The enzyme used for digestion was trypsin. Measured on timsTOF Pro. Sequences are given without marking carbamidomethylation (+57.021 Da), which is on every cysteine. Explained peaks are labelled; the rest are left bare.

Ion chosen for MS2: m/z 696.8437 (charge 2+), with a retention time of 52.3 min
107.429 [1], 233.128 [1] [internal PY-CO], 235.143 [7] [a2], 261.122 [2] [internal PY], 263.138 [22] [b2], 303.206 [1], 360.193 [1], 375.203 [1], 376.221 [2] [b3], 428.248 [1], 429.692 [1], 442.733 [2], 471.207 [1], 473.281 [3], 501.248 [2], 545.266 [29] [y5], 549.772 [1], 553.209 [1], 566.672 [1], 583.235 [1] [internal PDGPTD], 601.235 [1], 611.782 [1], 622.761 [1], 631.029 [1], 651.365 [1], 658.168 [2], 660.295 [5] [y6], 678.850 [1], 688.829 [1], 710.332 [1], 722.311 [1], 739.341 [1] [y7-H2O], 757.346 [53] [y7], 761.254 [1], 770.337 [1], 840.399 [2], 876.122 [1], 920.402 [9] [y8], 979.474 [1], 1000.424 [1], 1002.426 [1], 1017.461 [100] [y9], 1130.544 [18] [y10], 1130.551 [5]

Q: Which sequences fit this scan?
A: YVIPYPDGPTDR
How sure: 99%

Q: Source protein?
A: Alpha-2-macroglobulin-like (LOC118936592, A0A8C7WD40, Oncorhynchus mykiss), residues 664 to 675; it is shared, with other genes numbering 1.

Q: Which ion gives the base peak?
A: The peak at m/z 1017.461 comes from y9, that is, the last 9 residues (PYPDGPTDR), charge 1+.

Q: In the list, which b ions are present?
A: b2 and b3.